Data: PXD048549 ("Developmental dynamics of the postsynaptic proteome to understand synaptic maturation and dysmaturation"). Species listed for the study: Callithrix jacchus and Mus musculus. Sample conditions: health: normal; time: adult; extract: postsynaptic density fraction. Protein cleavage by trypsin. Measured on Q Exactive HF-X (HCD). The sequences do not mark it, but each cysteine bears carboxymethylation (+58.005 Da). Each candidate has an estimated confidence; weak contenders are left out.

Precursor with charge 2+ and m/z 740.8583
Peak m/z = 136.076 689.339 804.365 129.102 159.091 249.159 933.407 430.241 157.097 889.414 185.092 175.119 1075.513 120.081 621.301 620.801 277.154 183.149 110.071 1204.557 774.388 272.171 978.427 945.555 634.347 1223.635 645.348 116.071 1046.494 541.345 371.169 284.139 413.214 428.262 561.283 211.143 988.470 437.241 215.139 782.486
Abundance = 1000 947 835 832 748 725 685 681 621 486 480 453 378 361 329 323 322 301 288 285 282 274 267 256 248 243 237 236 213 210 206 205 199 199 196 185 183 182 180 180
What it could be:
1) YLESVDEGGVAWR (prob. 99%)
Monoisotopic mass: 1479.6994 Da | Precursor mass error: +1.8 ppm | Intensity explained: 32% | Bonds covered: 6 of 12 | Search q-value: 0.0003 | Measured neutral mass: 1479.702 Da
Peak identities: 175.119 (y1) | 645.348 (y6) | 774.388 (y7) | 889.414 (y8) | 1075.513 (y10) | 1204.557 (y11) | 277.154 (b2) | 249.159 (a2) | 136.076 (Imm-Y) | 159.091 (Imm-W)